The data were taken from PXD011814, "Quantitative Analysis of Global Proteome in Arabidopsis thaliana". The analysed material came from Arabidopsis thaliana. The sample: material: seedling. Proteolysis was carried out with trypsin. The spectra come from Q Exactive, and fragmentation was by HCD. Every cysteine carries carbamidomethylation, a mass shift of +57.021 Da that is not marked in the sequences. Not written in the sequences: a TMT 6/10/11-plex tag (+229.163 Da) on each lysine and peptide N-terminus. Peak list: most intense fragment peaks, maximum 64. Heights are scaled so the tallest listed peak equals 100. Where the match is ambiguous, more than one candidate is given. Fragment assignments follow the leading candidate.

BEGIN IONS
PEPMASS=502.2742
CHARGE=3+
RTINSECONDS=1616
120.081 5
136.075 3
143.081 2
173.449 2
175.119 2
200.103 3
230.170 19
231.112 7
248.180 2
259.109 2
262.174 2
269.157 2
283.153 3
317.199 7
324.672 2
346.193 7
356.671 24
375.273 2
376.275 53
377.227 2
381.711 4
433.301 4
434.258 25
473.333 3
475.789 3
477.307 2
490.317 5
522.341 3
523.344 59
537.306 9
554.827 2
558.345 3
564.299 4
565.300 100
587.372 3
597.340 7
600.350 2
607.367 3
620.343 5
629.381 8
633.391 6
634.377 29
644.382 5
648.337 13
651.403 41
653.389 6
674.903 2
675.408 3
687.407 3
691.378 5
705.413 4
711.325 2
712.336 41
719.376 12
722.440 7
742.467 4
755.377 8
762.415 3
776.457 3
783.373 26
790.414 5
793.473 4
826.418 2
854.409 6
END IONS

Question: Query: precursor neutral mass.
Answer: 1503.801 Da, where the mass equals 3 times (m/z − 1.00728).

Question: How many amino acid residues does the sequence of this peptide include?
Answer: The peptide has 9 residues.

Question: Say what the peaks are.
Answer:
376.275 → y1+
523.344 → y2+
262.174 → y2++
651.403 → y3+
722.440 → y4+
793.473 → y5+
434.258 → b2+
565.300 → b3+
712.336 → b4+
783.373 → b5+
854.409 → b6+
633.391 → y3-H2O+
634.377 → y3-NH3+
705.413 → y4-NH3+
776.457 → y5-NH3+
648.337 → b4-CH4SO+
719.376 → b5-CH4SO+
790.414 → b6-CH4SO+
537.306 → a3+
755.377 → a5+
826.418 → a6+
143.081 → internal AA
200.103 → internal AQ
120.081 → imm. F
230.170 → intact tag

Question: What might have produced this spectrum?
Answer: FGMM[Oxidation]AAQFK
P(correct): 99%

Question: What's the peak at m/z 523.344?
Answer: m/z 523.344 is due to y2+, that is, the last 2 residues (FK), charge 1+.